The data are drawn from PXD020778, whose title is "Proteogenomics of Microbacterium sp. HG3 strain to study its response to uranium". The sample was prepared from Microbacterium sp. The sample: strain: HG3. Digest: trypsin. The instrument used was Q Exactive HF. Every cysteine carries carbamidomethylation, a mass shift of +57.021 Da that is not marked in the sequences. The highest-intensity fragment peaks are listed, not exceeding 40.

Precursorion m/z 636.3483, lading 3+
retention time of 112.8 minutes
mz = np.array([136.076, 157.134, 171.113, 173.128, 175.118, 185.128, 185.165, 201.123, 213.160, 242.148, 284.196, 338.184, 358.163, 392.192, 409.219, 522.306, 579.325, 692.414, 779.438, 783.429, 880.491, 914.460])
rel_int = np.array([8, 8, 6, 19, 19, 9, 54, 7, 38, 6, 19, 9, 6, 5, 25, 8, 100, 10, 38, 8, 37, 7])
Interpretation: LVALQEEMLTSLGLAYR (confidence 99%)
PTMs: none | Chemical formula: C85H143N21O26S | Theoretical neutral mass: 1906.0234 Da | Precursor error: -0.2 ppm | Intensity explained: 99% | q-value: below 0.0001 | Order not fixed by the main ion series: L1-V2, L4-E7
Ions assigned: {"175.118": "y1", "338.184": "y2", "409.219": "y3", "522.306": "y4", "579.325": "y5", "692.414": "y6", "779.438": "y7", "880.491": "y8", "213.160": "b2", "284.196": "b3", "783.429": "b7", "914.460": "b8", "392.192": "y3-NH3", "185.165": "a2", "157.134": "int AL-CO", "171.113": "int VA", "173.128": "int SL-CO", "185.128": "int AL", "201.123": "int SL", "242.148": "int LQ", "136.076": "imm Y"}